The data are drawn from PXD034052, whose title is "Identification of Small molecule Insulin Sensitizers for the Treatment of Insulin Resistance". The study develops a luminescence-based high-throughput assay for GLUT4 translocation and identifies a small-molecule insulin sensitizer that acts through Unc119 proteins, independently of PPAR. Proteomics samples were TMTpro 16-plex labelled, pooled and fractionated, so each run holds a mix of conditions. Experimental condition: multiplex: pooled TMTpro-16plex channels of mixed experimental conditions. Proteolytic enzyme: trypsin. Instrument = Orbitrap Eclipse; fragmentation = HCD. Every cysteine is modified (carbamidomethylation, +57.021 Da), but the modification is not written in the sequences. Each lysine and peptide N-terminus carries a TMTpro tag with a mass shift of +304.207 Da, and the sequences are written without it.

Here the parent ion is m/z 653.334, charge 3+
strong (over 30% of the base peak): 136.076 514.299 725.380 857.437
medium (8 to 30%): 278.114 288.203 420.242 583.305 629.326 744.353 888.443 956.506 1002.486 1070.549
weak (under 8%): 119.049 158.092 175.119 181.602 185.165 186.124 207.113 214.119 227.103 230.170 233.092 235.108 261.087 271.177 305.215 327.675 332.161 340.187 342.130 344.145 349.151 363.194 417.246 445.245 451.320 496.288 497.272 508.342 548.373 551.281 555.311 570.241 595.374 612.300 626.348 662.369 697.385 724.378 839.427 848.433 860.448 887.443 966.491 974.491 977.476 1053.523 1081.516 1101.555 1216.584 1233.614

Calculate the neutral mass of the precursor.
The calculation (m/z − 1.00728) × 3 returns 1956.980 Da.

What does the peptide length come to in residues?
It contains 14 residues.

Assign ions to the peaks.
175.119 → y1 +R
288.203 → y2 +L
417.246 → y3 +E
514.299 → y4 +P
629.326 → y5 +D
744.353 → y6 +D
857.437 → y7 +L
956.506 → y8 +V
1070.549 → y9 +N
1233.614 → y10 +Y
420.242 → b1 +D
583.305 → b2 +Y
725.380 → b4 +AA
888.443 → b5 +Y
1002.486 → b6 +N
1101.555 → b7 +V
158.092 → y1-NH3
271.177 → y2-NH3
496.288 → y4-H2O
497.272 → y4-NH3
612.300 → y5-NH3
839.427 → y7-H2O
1053.523 → y9-NH3
1216.584 → y10-NH3
555.311 → a2
626.348 → a3
697.385 → a4
860.448 → a5
974.491 → a6
186.124 → int(NV-CO)
207.113 → int(YA-CO)
214.119 → int(NV)
227.103 → int(PE)
235.108 → int(YA)
278.114 → int(YN)
340.187 → int(PEL)
342.130 → int(DPE)
344.145 → int(LDD)
349.151 → int(AYN)
136.076 → imm Y
305.215 → tag ion

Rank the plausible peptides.
DYAAYNVLDDPELR
Reliability: very strong, 99%

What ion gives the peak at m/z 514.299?
Ion: y4. m/z: 514.299. Corresponds to the last 4 residues (PELR), charge 1+.

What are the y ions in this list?
y1, y2, y3, y4, y5, y6, y7, y8, y9 and y10.

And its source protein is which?
Glutaredoxin-related protein 5, mitochondrial (Glrx5, Q80Y14), residues 80 to 93.

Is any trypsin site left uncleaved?
It has none.